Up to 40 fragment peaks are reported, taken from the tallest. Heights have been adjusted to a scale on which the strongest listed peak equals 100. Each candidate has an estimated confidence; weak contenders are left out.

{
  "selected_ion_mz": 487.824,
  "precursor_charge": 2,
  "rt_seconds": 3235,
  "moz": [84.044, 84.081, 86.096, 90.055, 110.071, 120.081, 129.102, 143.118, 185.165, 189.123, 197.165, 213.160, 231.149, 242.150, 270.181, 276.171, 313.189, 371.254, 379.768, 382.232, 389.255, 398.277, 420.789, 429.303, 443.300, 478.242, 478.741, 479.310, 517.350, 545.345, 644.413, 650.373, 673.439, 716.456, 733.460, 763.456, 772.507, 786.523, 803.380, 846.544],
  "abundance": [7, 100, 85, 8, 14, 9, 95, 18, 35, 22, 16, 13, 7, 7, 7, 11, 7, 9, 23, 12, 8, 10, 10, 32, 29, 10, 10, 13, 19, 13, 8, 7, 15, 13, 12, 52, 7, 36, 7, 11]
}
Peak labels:
90.055 y1 +A
189.123 y2 +V
733.460 y7
846.544 y8 +I
389.255 b3 +KIF
517.350 b4 +K
673.439 b6 +GV
786.523 b7 +L
443.300 b8++ +V
479.310 precursor-NH3++
270.181 internal-GVL
398.277 internal-KGVL
84.081 K-NH3 immonium
86.096 L/I immonium
120.081 F immonium
Candidate peptides:
#1 KIFKGVLVA (prob. 0.99)
Formula: C48H83N11O10
Theoretical neutral mass: 973.6324 Da
Intensity explained: 46%
Bonds covered: 7 of 8
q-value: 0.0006
Protein: Protein CEBPZOS (CEBPZOS, A8MTT3)
Species: Homo sapiens
Precursor neutral mass: 973.633 Da
Order not fixed by the main ion series: G5-V6

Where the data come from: The sample material stems from Homo sapiens. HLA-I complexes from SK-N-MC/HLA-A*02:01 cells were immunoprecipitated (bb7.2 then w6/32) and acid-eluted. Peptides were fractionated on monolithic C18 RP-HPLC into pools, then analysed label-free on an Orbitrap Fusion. Sample conditions: run type: fraction series; strain: SK-N-MC expressing HLA-A*02:01; material: cells; health: Ewing sarcoma; treatment: interferon gamma; dose: 100 IU/mL; time: 24 h; extract: HLA class I peptides (bb7.2 immunoprecipitation); fraction: 1. The analysis was done without digesting the sample with a protease. Note that the data were acquired on Orbitrap Fusion with HCD fragmentation.